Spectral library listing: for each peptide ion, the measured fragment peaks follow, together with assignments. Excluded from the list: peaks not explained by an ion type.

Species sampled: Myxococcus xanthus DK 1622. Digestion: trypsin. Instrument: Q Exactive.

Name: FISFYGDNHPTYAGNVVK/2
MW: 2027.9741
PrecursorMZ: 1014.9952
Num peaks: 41
147.11 32 y1+
207.11 12 int. SF-CO
233.16 94 a2+
235.11 12 int. SF
246.18 46 y2+
261.16 48 b2+
271.14 6 int. GNV
311.14 6 int. FY
330.18 36 b3-H2O+
345.25 13 y3+
348.19 35 b3+
398.17 11 int. SFY
459.29 5 y4+
477.25 17 b4-H2O+
516.31 19 y5+
587.35 17 y6+
630.33 6 a5+
658.32 7 b5+
686.33 13 y13++
750.42 12 y7+
767.87 14 y14++
841.40 12 y15++
851.46 7 y8+
876.41 5 y16-NH3++
884.92 31 y16++
892.42 6 b16++
948.52 100 y9+
1005.99 7 parent-H2O++
1006.48 13 parent-NH3++
1081.47 28 b9+
1085.57 16 y10+
1199.61 16 y11+
1314.64 9 y12+
1371.66 45 y13+
1442.64 7 b12+
1513.66 9 b13+
1534.72 23 y14+
1681.80 6 y15+
1684.74 10 b15+
1768.82 17 y16+
1783.81 13 b16+
Match confidence: 0.99

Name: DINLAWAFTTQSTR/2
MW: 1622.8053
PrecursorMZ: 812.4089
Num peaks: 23
120.08 32 F immonium
159.09 25 W immonium
175.12 21 y1+
200.14 16 int. IN-CO
201.12 46 a2+
228.13 34 int. IN
229.12 40 b2+
299.17 12 int. NLA
343.16 83 b3+
363.20 8 y3+
428.25 8 a4+
456.25 25 b4+
491.26 6 y4+
510.26 8 b5-NH3+
527.28 15 b5+
592.31 11 y5+
693.35 19 y6+
713.36 5 b6+
840.42 45 y7+
911.46 67 y8+
1097.54 100 y9+
1168.57 55 y10+
1395.71 6 y12+
Match confidence: 0.99

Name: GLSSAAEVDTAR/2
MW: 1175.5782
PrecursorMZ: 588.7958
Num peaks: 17
86.10 100 L/I immonium
112.09 24 R-NH3 immonium
143.12 82 a2+
171.11 45 b2+
175.12 60 y1+
230.11 23 int. SAA
240.13 9 b3-H2O+
258.15 15 b3+
317.14 9 int. SSAA
347.20 20 y3+
462.23 9 y4+
561.30 28 y5+
690.34 34 y6+
761.38 46 y7+
832.41 25 y8+
919.44 26 y9+
1006.47 33 y10+
Match confidence: 0.99

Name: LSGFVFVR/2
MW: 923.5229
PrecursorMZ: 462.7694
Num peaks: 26
72.08 16 V immonium
86.10 100 L/I immonium
120.08 12 F immonium
158.09 2 y1-NH3+
173.13 20 a2+
175.12 12 y1+
177.10 3 int. GF-CO
183.11 3 b2-H2O+
201.12 10 b2+
205.10 1 int. GF
219.15 2 int. FV-CO
240.13 5 b3-H2O+
247.14 2 int. FV
257.16 2 y2-NH3+
258.14 1 b3+
274.19 2 y2+
292.13 3 int. SGF
304.17 3 int. GFV
391.20 1 int. SGFV
404.23 2 y3-NH3+
421.26 8 y3+
520.32 10 y4+
667.39 3 y5+
724.41 23 y6+
793.44 1 y7-H2O+
811.45 23 y7+
Match confidence: 0.99